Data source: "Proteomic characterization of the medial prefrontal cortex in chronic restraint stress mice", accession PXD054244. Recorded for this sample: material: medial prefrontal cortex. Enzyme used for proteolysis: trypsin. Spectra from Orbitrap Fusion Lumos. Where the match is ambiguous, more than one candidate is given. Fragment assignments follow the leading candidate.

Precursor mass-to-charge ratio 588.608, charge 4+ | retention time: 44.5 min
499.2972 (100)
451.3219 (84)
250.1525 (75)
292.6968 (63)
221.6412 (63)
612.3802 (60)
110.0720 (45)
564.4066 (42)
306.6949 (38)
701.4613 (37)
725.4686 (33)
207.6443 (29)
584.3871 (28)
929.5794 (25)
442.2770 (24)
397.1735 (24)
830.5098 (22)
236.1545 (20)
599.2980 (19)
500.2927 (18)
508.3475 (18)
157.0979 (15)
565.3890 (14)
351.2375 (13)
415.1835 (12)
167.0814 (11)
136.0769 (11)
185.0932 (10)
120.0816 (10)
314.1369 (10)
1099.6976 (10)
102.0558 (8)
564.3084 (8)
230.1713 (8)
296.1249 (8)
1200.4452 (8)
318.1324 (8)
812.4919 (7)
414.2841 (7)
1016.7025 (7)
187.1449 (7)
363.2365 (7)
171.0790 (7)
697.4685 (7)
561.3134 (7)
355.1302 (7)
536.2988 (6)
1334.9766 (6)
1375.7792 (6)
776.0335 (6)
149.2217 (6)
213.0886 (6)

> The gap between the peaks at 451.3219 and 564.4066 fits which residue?
Here the gap is 113.0847, a match for leucine or isoleucine (L/I) with its residue mass of 113.0841.

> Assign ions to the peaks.
y1 +K(tmtpro) = 451.32 | y2 +I = 564.41 | y3 +H = 701.46 | y3²⁺ = 351.24 | y4 +E = 830.51 | y5 +V = 929.58 | b1 +(tmtpro)-H = 442.28 | b1²⁺ = 221.64 | b2 +G = 499.30 | b2²⁺ = 250.15 | b3 +L = 612.38 | b3²⁺ = 306.69 | b4 +L = 725.47 | b4²⁺ = 363.24 | y4-H2O = 812.49 | a1 = 414.28 | a3 = 584.39 | a4 = 697.47 | int. PS-CO = 157.10 | int. PS-H2O = 167.08 | int. PS = 185.09 | int. PSE-H2O = 296.12 | int. PSE = 314.14 | int. SET = 318.13 | int. PSET = 415.18 | E immonium = 102.06 | H immonium = 110.07

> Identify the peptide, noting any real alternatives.
(tmtpro)-HGLLPSETIAVVEHIK(tmtpro) (prob. 99%)

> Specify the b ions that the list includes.
b1, b2, b3 and b4.

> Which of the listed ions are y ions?
y1, y2, y3, y4 and y5.

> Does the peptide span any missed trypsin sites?
The peptide contains none.